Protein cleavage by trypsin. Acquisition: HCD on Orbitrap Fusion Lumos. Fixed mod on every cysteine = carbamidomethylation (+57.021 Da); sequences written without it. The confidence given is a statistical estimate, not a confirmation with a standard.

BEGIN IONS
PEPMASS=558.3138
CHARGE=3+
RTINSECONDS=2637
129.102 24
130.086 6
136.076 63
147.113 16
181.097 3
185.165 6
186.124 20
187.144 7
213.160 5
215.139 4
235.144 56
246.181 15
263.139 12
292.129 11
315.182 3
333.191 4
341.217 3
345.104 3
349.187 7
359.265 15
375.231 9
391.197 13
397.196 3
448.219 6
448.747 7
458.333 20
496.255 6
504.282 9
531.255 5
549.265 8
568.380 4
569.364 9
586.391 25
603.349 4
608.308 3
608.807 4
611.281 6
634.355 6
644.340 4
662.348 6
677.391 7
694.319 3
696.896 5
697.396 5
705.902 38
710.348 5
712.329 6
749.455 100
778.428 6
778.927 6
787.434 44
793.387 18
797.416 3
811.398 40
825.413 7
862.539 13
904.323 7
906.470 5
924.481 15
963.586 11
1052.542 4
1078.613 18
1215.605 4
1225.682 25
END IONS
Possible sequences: {"VYGKFDTIYQVLVK": 0.99}
Mods: none; Cleavages seen: 13 of 13; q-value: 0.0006; Neutral mass: 1671.920 Da
Peak annotations: 129.102 [y1-H2O] | 130.086 [y1-NH3] | 136.076 [imm Y] | 147.113 [y1] | 185.165 [int(VL-CO)] | 186.124 [int(GK)] | 187.144 [int(TI-CO)] | 213.160 [int(VL)] | 215.139 [int(TI)] | 235.144 [a2] | 246.181 [y2] | 263.139 [b2] | 292.129 [int(YQ)] | 333.191 [int(GKF)] | 341.217 [int(QVL)] | 349.187 [int(YGK)] | 359.265 [y3] | 375.231 [y6++] | 391.197 [int(KFD)] | 397.196 [b7-H2O++] | 448.219 [int(GKFD)] | 458.333 [y4] | 496.255 [int(YGKF)] | 504.282 [int(IYQV)] | 569.364 [y5-NH3] | 586.391 [y5] | 608.308 [b10++] | 608.807 [b10++ iso1] | 677.391 [y11++] | 696.896 [y12-H2O++] | 697.396 [y12-NH3++] | 705.902 [y12++] | 710.348 [b6] | 749.455 [y6] | 778.428 [y13-H2O++] | 778.927 [y13-NH3++] | 787.434 [y13++] | 793.387 [b7-H2O] | 811.398 [b7] | 862.539 [y7] | 906.470 [b8-H2O] | 924.481 [b8] | 963.586 [y8] | 1078.613 [y9] | 1215.605 [b10] | 1225.682 [y10]